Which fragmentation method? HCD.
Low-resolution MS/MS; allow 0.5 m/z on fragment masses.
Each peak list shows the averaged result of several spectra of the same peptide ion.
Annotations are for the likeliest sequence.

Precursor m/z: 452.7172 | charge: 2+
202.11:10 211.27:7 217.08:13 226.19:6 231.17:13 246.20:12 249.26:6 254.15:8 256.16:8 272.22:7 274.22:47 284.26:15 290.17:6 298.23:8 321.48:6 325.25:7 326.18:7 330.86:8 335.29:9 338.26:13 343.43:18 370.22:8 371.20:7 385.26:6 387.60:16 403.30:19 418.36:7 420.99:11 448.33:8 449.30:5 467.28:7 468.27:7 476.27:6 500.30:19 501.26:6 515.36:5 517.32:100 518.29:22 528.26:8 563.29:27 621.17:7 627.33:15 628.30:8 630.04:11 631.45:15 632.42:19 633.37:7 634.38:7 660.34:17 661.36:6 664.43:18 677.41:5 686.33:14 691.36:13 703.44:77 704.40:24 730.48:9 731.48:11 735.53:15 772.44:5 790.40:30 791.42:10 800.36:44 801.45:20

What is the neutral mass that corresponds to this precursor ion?
First m/z − 1.00728, then × 2: 903.420 Da.

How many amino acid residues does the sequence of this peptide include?
7 residues.

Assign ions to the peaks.
274.22 y2, 403.30 y3, 517.32 y4, 703.44 y5, 790.40 y6, 202.11 b2, 730.48 b6, 256.16 y2-H2O, 385.26 y3-H2O, 500.30 y4-NH3, 686.33 y5-NH3, 772.44 y6-H2O, 370.22 b3-H2O, 501.26 y4-NH3 isotope, 518.29 y4 isotope, 704.40 y5 isotope, 791.42 y6 isotope

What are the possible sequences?
NSWNEVR
Match confidence: 0.99
Close rivals: n/a

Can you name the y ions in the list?
y2, y3, y4, y5 and y6.

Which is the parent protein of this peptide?
Adenylate cyclase (cyaA, P00936), residues 600 to 606.

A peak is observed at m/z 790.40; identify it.
Peak m/z 790.40 -> y6: the last 6 residues (SWNEVR), charge 1+.